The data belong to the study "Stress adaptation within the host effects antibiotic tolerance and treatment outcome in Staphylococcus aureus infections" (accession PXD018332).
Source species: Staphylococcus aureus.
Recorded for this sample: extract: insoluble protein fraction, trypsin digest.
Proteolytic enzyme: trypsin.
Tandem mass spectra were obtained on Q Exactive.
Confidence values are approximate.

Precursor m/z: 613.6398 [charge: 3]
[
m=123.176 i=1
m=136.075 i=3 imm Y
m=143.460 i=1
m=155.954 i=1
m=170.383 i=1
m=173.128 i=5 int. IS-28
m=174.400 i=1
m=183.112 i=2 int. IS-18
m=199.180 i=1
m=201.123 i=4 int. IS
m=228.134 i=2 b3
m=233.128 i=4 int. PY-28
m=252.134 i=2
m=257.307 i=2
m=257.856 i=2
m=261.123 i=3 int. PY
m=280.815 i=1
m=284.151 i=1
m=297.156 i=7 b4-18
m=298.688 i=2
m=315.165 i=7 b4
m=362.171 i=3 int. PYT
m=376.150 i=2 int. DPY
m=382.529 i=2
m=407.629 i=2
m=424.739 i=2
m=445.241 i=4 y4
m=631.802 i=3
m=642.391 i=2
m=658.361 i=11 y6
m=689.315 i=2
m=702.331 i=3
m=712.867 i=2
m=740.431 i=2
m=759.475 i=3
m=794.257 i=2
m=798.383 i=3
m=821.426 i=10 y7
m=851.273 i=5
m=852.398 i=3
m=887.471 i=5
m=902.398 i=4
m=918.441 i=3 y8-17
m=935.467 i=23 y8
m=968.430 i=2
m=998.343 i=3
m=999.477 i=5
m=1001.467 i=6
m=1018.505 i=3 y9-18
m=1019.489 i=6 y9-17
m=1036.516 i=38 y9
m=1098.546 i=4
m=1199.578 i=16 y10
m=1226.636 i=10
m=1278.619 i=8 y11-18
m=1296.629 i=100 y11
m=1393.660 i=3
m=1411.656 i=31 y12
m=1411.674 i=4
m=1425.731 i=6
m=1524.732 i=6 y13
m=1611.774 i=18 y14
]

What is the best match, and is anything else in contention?
GGISIDPYTNYGRPNSK, very strong, 99%

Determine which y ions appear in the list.
y4, y6, y7, y8, y9, y10, y11, y12, y13 and y14.

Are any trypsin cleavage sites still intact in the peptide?
The peptide contains none.